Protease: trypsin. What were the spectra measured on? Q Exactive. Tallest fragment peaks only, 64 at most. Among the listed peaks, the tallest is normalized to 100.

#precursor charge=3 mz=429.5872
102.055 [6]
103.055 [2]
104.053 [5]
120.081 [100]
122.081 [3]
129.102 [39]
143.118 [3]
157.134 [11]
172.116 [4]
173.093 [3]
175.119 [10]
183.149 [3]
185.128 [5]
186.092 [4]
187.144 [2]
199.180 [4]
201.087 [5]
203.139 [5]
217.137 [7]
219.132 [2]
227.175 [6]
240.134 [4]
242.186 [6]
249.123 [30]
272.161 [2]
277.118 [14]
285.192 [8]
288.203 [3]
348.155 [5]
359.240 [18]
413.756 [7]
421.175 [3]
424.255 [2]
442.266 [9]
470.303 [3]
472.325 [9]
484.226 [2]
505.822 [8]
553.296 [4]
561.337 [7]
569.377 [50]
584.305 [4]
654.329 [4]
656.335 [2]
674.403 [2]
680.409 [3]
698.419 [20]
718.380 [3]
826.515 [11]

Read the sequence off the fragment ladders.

The precursor m/z of 429.5872 at charge 3+ translates to a neutral mass of 1285.740 Da.

The y ions, taken from the C-terminus, build up from water plus a proton (19.018):
y1 175.119: +156.101 = R
y2 288.203: +113.084 = L/I
y3 359.240: +71.037 = A
y4 472.325: +113.085 = L/I
y5 569.377: +97.052 = P
y6 698.419: +129.042 = E
y7 826.515: +128.096 = K
From the final y ion to the whole peptide (MH+): 460.23 = an unassigned stretch

b ladder as read from the N-terminus, with a proton (1.007) as the base:
b2 277.118: +276.111 = maybe E + F; order not shown
b3 348.155: +71.037 = A
b 718.380: +370.225 = an unassigned stretch

From b 348.155, y 826.515 and the neutral mass: 113.08 = L/I

Putting the steps together: <gap 276.111>ALKEPLALR. This is not a full sequence. L stands for leucine or isoleucine, which have the same mass.

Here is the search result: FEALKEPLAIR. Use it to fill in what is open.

FE weighs 276.111, for the gap of 276.111.
Peptide mass: 1285.739 Da (calculated).

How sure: near certain, 99%
Ion assignments: Imm-F = 120.081 | y5 = 569.377 | a2 = 249.123 | y6 = 698.419 | y3 = 359.240 | b2 = 277.118 | AL-CO internal = 157.134 | y7 = 826.515 | y1 = 175.119 | EALK internal = 442.266 | y4 = 472.325 | y5^2 = 285.192 | y9^2 = 505.822 | y10-H2O^2 = 561.337 | Imm-E = 102.055 | LK internal = 242.186 | AL internal = 185.128 | EA internal = 201.087 | b3 = 348.155 | EA-CO internal = 173.093 | y2 = 288.203 | y8^2 = 470.303 | y6-H2O = 680.409 | b6 = 718.380